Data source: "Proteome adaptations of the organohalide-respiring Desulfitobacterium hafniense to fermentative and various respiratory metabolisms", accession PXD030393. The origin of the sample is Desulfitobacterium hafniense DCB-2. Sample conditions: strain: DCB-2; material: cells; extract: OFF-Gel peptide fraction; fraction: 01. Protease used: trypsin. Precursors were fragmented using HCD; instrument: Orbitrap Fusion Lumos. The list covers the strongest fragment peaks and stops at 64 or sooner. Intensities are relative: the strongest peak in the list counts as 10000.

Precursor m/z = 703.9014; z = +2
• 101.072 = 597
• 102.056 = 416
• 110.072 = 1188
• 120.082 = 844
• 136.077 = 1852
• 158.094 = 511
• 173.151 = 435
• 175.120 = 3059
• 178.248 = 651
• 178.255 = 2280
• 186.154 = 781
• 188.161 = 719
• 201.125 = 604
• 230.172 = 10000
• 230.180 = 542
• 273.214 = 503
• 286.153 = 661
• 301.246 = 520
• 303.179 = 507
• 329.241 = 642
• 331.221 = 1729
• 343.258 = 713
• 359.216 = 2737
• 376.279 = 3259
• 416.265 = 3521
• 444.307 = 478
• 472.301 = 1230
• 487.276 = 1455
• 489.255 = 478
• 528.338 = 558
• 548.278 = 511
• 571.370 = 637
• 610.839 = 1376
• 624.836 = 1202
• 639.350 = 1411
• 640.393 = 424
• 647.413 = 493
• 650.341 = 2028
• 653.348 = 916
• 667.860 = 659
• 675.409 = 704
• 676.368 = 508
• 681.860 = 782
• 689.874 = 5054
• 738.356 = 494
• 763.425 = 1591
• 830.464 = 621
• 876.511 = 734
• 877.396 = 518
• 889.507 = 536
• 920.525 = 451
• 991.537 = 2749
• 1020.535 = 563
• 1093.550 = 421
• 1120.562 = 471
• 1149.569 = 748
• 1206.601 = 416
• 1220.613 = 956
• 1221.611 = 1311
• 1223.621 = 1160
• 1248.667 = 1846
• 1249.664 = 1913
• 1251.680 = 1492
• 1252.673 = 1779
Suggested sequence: [+229.1629]-EQYLLDLQR (high, 99%)
Modifications: a TMT 6/10/11-plex tag on the N-terminus
Elemental formula: C60[13C]4H104N15[15N]O19
Share of listed intensity explained: 43%
Bond coverage: 8 of 8
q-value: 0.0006
Protein match: aminodeoxychorismate synthase (Dhaf_4443, B8FVP6)
Location: 454-462
Protein's organism: Desulfitobacterium hafniense
Precursor neutral mass: 1405.788 Da
Assignments:
* 175.120 = y1
* 303.179 = y2
* 416.265 = y3
* 920.525 = y7
* 359.216 = b1
* 487.276 = b2
* 650.341 = b3
* 763.425 = b4
* 876.511 = b5
* 991.537 = b6
* 158.094 = y1-NH3
* 286.153 = y2-NH3
* 331.221 = a1
* 101.072 = imm. Q
* 102.056 = imm. E
* 136.077 = imm. Y
* 230.172 = whole tag